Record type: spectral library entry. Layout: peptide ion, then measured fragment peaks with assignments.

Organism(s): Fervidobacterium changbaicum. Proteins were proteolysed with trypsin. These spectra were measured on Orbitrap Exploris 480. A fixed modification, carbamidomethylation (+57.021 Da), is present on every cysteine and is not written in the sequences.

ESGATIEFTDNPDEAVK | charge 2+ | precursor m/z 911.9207
(1264.567,100) (y11),
(1135.526,78) (y10),
(428.178,59) (b5-H2O),
(658.341,56) (y6),
(988.458,54) (y9),
(410.167,49),
(1377.651,39) (y12),
(299.135,36),
(772.383,35) (y7),
(887.410,27) (y8),
(1478.699,26) (y13),
(541.262,24) (b6-H2O),
(1246.559,20) (y11-H2O),
(327.130,19) (b4-H2O),
(226.547,19),
(274.103,19) (b3),
(317.146,17) (a4),
(523.252,17),
(147.113,15) (y1),
(446.262,15) (y4),
(187.144,14) (int. TI-CO),
(212.103,14) (int. NP),
(256.093,13) (b3-H2O),
(446.188,13) (b5),
(215.139,12) (int. TI),
(317.218,11) (y3),
(495.259,11),
(210.088,11),
(345.141,11) (b4),
(413.157,10),
(1266.555,10),
(181.061,10),
(412.219,9),
(230.114,9) (int. GAT),
(531.278,9),
(670.301,8) (b7-H2O),
(513.266,8),
(243.134,8) (int. IE),
(342.129,8) (int. PDE),
(512.238,7) (int. PDEAV)
Estimated confidence: 99%

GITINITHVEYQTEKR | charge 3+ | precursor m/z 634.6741
(143.118,100) (a2),
(276.101,96),
(229.155,66),
(226.563,40),
(759.889,39) (y12^2+ isotope),
(759.386,37) (y12^2+),
(187.143,36) (int. IT-CO),
(866.455,34) (y14^2+),
(1052.533,33) (y8),
(171.113,30) (b2),
(953.466,27) (y7),
(1039.465,23),
(175.119,20) (y1),
(816.437,19) (y13^2+ isotope),
(272.161,18) (b3),
(1189.594,17) (y9),
(824.424,16) (y6),
(1011.476,16),
(1290.632,16) (y10),
(815.931,16) (y13^2+),
(329.180,15) (int. TIN),
(215.137,14) (int. IT),
(297.069,14),
(645.829,13) (y10^2+),
(332.106,13),
(303.214,13) (y2),
(136.076,13) (imm. Y),
(228.133,13) (int. IN),
(325.063,12),
(226.532,10),
(595.800,10) (y9^2+ isotope),
(200.140,9) (int. IN-CO),
(595.302,9) (y9^2+),
(129.102,9),
(254.150,9) (b3-H2O),
(120.081,9),
(702.364,8) (y11^2+),
(1038.470,7),
(620.306,7),
(179.049,7)
Estimated confidence: 99%

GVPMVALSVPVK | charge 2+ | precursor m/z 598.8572
(120.081,100),
(226.539,98),
(129.102,65) (a2),
(136.076,62),
(226.571,53),
(229.100,46),
(343.235,45) (y3),
(780.351,44),
(812.528,42) (y8),
(201.103,39),
(147.113,36) (y1),
(713.448,33) (y7),
(155.082,27),
(215.140,27),
(226.119,25),
(143.118,23),
(217.134,22),
(340.201,22),
(187.144,20),
(742.430,20),
(385.256,19),
(173.092,18),
(328.168,18) (int. VPM),
(957.518,18),
(153.101,18),
(481.198,17),
(807.411,17),
(130.086,16) (y1-NH3),
(943.559,16) (y9),
(197.128,16),
(219.132,14),
(175.119,14),
(642.422,14) (y6),
(665.337,14),
(245.128,13),
(944.574,12),
(169.133,12),
(132.102,12),
(260.197,12),
(893.433,12)
Estimated confidence: 99%